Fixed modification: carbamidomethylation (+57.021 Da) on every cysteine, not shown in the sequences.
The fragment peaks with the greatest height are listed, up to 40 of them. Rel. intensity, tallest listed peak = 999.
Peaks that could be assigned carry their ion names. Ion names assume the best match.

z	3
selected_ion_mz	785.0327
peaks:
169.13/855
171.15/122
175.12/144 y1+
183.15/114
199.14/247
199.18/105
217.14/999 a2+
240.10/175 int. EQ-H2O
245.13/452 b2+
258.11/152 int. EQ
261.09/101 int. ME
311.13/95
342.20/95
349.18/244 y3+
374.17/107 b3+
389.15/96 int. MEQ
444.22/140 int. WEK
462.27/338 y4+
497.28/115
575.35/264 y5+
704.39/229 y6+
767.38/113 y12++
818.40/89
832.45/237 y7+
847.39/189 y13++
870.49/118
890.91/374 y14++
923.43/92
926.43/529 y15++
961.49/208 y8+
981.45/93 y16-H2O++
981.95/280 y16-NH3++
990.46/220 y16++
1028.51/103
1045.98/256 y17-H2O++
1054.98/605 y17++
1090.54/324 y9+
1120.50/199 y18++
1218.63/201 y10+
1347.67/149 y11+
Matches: {"LMEQASCWEKEEQEILSSR": 0.99}
Modifications: only the fixed ones; Molecular formula: C98H157N27O36S2; Precursor error: +1.6 ppm; Cleavages seen: 17 of 18; Species: Mus musculus; Neutral mass: 2352.076 Da

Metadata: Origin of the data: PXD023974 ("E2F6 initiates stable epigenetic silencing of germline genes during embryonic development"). The sample comes from Mus musculus. Recorded for this sample: strain: E14TG2a embryonic stem cells; material: nuclear extract; genotype: control (no tagged E2F6); treatment: anti-HA immunoprecipitation. Spectra were acquired on Q Exactive Plus.